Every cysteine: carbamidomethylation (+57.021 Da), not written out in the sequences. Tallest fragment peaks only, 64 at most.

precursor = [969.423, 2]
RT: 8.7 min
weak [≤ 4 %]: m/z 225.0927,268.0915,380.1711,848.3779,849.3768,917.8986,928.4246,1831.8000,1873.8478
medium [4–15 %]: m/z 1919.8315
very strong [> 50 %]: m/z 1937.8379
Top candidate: HPVSSPM(ox)TAEEGTAFHHS (0.60)
Observed mass: 1936.831 Da
Annotated peaks:
y3 380.1711
b16++ 848.3779
precursor 1937.8379

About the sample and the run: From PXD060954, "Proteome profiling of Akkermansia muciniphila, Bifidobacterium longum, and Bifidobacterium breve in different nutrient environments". Sampled organism(s): Akkermansia muciniphila ATCC BAA-835. Experimental condition: strain: ATCC BAA-835; treatment: monoculture; medium: BHI base medium; material: cell pellet; time: 24 h. Protease used: trypsin. The mass spectrometer used for acquisition was timsTOF Pro.